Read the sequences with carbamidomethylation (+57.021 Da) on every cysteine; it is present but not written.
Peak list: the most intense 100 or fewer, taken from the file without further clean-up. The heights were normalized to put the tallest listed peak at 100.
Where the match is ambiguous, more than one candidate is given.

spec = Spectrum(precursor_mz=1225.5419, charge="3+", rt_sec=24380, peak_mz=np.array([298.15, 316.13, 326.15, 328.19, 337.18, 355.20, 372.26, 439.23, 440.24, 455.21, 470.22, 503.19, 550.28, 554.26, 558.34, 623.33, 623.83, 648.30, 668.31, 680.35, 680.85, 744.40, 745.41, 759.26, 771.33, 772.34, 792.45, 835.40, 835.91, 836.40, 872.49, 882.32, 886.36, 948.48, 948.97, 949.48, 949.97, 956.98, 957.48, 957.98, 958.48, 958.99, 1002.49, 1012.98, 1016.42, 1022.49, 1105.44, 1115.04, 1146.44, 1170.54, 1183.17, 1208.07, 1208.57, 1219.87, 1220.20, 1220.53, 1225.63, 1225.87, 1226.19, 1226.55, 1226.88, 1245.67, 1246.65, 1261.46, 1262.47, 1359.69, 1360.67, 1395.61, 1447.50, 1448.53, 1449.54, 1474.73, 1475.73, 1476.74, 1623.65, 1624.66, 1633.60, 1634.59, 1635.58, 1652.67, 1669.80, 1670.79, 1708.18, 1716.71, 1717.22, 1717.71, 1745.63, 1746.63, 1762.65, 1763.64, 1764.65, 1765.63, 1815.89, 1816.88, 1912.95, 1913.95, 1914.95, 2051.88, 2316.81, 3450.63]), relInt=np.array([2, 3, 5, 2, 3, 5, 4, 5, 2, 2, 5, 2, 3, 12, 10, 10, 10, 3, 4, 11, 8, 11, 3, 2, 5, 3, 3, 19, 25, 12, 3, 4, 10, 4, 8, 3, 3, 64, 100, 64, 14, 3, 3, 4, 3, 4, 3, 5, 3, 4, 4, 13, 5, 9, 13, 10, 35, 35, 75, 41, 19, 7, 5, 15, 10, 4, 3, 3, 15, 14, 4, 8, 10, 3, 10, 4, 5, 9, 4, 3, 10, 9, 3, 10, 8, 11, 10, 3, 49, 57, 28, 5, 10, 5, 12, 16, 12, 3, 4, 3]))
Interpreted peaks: int EW at 316.13; int PPM at 326.15; b(3)-H2O at 337.18; b(3) at 355.20; y(3) at 372.26; int PPMI at 439.23; int PPMI M+1 at 440.24; b(4) at 470.22; int PPMID at 554.26; y(4) at 558.34; y(10)^2+ at 623.33; y(10)^2+ M+1 at 623.83; y(11)^2+ at 680.35; y(11)^2+ M+1 at 680.85; y(6) at 744.40; b(6) at 771.33; y(7) at 872.49; b(7) at 886.36; y(16)-NH3^2+ at 948.48; y(16)^2+ at 956.98; y(16)^2+ M+1 at 957.48; y(16)^2+ M+2 at 957.98; y(16)^2+ M+3 at 958.48; y(17)-NH3^2+ at 1012.98; b(9) at 1146.44; y(19)-NH3^2+ at 1170.54; parent-NH3^3+ at 1219.87; parent-NH3^3+ M+1 at 1220.20; parent-NH3^3+ M+2 at 1220.53; y(10) at 1245.67; b(10) at 1261.46; b(10) M+1 at 1262.47; y(11) at 1359.69; y(12) at 1474.73; y(12) M+1 at 1475.73; y(12) M+2 at 1476.74; b(13) at 1633.60; b(13) M+1 at 1634.59; b(13) M+2 at 1635.58; y(28)-NH3^2+ at 1716.71; y(28)-NH3^2+ M+1 at 1717.22; y(28)-NH3^2+ M+2 at 1717.71; b(14)-NH3 at 1745.63; b(14)-NH3 M+1 at 1746.63; b(14) at 1762.65; b(14) M+1 at 1763.64; b(14) M+2 at 1764.65; y(15) at 1815.89; y(16) at 1912.95; y(16) M+1 at 1913.95; y(16) M+2 at 1914.95
Possible sequences:
1. KPEDWDDEMDGEWEPPMIDNPEFKGEWKPK - 0.98
Mods: none
Elemental formula: C165H232N38O54S2
Theoretical neutral mass: 3673.6018 Da
Precursor mass error: +0.6 ppm
Intensity explained: 61%
Backbone bonds with an ion: 16 of 29
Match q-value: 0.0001
Source protein: Calreticulin (TRIADDRAFT_63359, B3S3X6)
Location: 249-278
Observed mass: 3673.604 Da
Residues the ladder does not order: K1-E3, W5-D6, E8-M9, G11-W13, P16-I18, P21-F23, G25-E26, K28-K30

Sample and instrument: Biological source: Trichoplax sp. H2. The sample: material: whole animals. Proteins were digested with trypsin. Acquired on Q Exactive with HCD.